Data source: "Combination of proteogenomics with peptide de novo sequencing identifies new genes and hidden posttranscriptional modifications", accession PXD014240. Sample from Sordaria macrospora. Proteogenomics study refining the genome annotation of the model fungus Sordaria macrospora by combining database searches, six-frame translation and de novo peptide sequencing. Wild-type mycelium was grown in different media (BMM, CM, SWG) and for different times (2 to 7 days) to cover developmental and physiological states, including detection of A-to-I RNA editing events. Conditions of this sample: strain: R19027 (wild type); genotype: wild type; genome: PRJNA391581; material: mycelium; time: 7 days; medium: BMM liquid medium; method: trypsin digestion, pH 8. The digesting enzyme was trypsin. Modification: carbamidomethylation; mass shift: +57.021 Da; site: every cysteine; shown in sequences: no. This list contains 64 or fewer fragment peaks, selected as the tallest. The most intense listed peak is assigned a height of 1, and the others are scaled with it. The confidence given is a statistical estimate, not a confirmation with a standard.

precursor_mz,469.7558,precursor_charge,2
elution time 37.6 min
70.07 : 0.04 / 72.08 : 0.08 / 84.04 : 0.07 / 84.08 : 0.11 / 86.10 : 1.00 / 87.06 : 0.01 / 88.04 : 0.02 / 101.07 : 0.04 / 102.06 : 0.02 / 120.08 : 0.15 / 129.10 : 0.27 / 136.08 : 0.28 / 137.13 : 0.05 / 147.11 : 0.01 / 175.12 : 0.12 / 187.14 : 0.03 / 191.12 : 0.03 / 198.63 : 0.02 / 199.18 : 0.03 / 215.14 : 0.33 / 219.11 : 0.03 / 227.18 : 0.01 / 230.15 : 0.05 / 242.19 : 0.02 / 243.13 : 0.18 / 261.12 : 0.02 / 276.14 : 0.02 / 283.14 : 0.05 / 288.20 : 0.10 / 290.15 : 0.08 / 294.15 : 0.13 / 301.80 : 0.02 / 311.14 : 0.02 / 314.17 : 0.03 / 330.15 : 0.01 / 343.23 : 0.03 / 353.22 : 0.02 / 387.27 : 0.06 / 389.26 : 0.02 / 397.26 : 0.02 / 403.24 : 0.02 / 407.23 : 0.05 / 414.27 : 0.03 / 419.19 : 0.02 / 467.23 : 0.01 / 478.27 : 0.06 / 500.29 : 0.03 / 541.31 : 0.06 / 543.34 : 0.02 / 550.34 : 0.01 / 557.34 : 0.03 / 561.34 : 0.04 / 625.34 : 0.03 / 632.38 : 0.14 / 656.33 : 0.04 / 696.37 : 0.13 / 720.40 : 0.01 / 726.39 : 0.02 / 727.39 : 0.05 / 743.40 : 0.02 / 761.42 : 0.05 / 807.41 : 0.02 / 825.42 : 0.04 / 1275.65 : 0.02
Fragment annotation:
147.11: y_1
294.15: y_2
407.23: y_3
478.27: y_4
625.34: y_5
696.37: y_6
825.42: y_7
243.13: b_2
314.17: b_3
129.10: y_1-18
230.15: y_2-64
276.14: y_2-18
343.23: y_3-64
414.27: y_4-64
561.34: y_5-64
632.38: y_6-64
761.42: y_7-64
807.41: y_7-18
215.14: a_2
191.12: AF-28 internal
219.11: AF internal
261.12: IM[Oxidation] internal
290.15: AFA internal
403.24: AFAI internal
419.19: EAFA internal
84.04: immonium E-18
84.08: immonium K-17
86.10: immonium L/I
102.06: immonium E
120.08: immonium F
Possible peptides:
  IEAFAIM[Oxidation]K | near certain
PTMs: oxidation on M7; Bonds covered: 7 of 7; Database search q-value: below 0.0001; Protein match: threonine--tRNA ligase (SMACR_03505, A0A8S8ZFC1); Residues: 271-278; Organism: Sordaria macrospora; Measured neutral mass: 937.497 Da; Residues whose order the peaks leave open: none